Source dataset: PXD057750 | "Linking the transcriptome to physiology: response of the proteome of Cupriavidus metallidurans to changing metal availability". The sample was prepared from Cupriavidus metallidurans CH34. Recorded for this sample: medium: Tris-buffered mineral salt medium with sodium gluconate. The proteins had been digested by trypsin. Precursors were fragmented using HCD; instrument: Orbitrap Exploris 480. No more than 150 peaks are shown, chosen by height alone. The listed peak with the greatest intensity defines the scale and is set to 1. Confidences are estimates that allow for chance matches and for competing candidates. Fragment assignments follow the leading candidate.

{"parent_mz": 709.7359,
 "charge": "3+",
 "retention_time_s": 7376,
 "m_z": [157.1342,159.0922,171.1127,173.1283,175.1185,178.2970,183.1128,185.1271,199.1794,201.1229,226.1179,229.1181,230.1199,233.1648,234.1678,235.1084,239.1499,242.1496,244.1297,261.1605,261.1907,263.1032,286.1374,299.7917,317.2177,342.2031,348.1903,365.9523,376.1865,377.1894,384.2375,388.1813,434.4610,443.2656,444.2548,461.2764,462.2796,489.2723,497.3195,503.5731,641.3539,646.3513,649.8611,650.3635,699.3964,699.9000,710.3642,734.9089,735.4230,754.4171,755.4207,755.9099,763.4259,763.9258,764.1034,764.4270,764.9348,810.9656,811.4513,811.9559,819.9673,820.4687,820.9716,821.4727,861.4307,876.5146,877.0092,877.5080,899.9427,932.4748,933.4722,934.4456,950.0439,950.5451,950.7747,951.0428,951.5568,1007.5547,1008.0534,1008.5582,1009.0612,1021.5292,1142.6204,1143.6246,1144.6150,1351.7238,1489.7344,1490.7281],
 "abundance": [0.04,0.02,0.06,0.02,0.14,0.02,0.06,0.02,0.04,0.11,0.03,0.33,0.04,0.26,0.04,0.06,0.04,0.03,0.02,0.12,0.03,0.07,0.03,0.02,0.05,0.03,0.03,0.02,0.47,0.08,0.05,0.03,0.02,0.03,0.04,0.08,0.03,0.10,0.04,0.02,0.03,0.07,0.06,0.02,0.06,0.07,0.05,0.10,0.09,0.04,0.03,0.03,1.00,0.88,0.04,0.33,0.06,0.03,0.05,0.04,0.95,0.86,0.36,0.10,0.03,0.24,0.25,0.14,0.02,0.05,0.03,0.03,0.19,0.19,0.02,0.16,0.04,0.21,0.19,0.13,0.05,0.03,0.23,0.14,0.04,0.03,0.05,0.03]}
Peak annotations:
mz,ion
157.1342,internal-LA-28
171.1127,internal-LG
175.1185,y1
185.1271,internal-LA
201.1229,a2
229.1181,b2
230.1199,b2 M+1
233.1648,internal-FI-28
234.1678,internal-FI-28 M+1
235.1084,internal-DF-28
242.1496,internal-LGA
261.1605,internal-FI
263.1032,internal-DF
348.1903,a3
376.1865,b3
377.1894,b3 M+1
384.2375,internal-GAVR
388.1813,y3-17
461.2764,a4
462.2796,a4 M+1
489.2723,b4
646.3513,y6
649.8611,y12(2+)
650.3635,y12(2+) M+1
699.3964,y13(2+)
699.9000,y13(2+) M+1
734.9089,y14(2+)
754.4171,y15-18(2+)
763.4259,y15(2+)
763.9258,y15(2+) M+1
764.4270,y15(2+) M+2
764.9348,y15(2+) M+3
810.9656,y16-18(2+)
811.4513,y16-17(2+)
811.9559,y16-17(2+) M+1
819.9673,y16(2+)
820.4687,y16(2+) M+1
820.9716,y16(2+) M+2
821.4727,y16(2+) M+3
876.5146,y17(2+)
877.0092,y17(2+) M+1
877.5080,y17(2+) M+2
932.4748,y9
933.4722,y9 M+1
950.0439,y18(2+)
950.5451,y18(2+) M+1
951.0428,y18(2+) M+2
1007.5547,y19(2+)
1008.0534,y19(2+) M+1
1008.5582,y19(2+) M+2
1009.0612,y19(2+) M+3
1142.6204,y11
1143.6246,y11 M+1
Best candidate: IDFILGAVRPLASQGLATER (prob. 99%)
Mods: none; Precursor mass error: +0.5 ppm; Cleavages seen: 12 of 19; Source protein: Transcriptional regulator, LysR family (Rmet_3707, Q1LGZ7); Protein positions: 243-262; Protein's organism: Cupriavidus metallidurans; Residues whose order the peaks leave open: P10-L11, A12-Q14, G15-E19